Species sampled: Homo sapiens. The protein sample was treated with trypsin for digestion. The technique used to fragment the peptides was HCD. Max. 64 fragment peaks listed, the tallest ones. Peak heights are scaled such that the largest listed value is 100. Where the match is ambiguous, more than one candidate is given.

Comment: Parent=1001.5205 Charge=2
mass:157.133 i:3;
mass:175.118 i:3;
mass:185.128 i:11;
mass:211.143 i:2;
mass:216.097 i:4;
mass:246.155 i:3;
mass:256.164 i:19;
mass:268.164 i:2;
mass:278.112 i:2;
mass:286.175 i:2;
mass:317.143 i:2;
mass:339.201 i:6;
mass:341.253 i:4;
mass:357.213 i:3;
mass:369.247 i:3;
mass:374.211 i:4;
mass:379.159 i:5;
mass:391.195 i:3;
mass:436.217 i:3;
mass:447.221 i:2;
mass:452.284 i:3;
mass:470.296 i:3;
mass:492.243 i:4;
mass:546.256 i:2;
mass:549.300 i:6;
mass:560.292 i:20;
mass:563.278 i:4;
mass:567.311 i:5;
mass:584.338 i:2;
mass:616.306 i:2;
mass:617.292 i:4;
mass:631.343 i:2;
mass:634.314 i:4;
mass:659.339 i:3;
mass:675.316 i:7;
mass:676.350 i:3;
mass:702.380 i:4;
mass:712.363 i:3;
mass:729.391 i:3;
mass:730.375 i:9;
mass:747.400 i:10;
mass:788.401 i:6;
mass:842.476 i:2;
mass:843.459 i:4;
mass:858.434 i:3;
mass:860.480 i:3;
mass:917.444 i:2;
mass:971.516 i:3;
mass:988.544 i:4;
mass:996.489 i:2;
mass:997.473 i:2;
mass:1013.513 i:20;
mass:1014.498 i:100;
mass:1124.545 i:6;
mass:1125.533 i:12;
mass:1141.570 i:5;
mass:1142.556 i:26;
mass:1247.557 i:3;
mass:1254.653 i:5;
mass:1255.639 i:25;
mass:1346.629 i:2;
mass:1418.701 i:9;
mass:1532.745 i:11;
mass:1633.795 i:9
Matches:
1. LAALTNYLQPQ(+0.98)LDWQAR, 0.99
PTMs: deamidation on Q11
Error: -2.8 ppm
Cleavages seen: 15 of 16
Order not shown by the fragments: L1-A2
Fragment matches: a2 at 157.133; y1 at 175.118; b2 at 185.128; internal TN at 216.097; y2 at 246.155; b3 at 256.164; internal ALT-H2O at 268.164; internal NY at 278.112; internal ALT at 286.175; internal LQP at 339.201; a4 at 341.253; internal AALT at 357.213; b4 at 369.247; y3 at 374.211; internal TNY at 379.159; internal NYL at 391.195; b5-H2O at 452.284; b5 at 470.296; internal LTNY at 492.243; y4 at 560.292; b6-NH3 at 567.311; b6 at 584.338; y5 at 675.316; b7-H2O at 729.391; b7-NH3 at 730.375; b7 at 747.400; y6 at 788.401; b8-H2O at 842.476; b8-NH3 at 843.459; b8 at 860.480; y7 at 917.444; b9-NH3 at 971.516; b9 at 988.544; y8-H2O at 996.489; y8-NH3 at 997.473; y8 at 1014.498; y9-H2O at 1124.545; y9-NH3 at 1125.533; y9 at 1142.556; y10 at 1255.639; y11 at 1418.701; y12 at 1532.745; y13 at 1633.795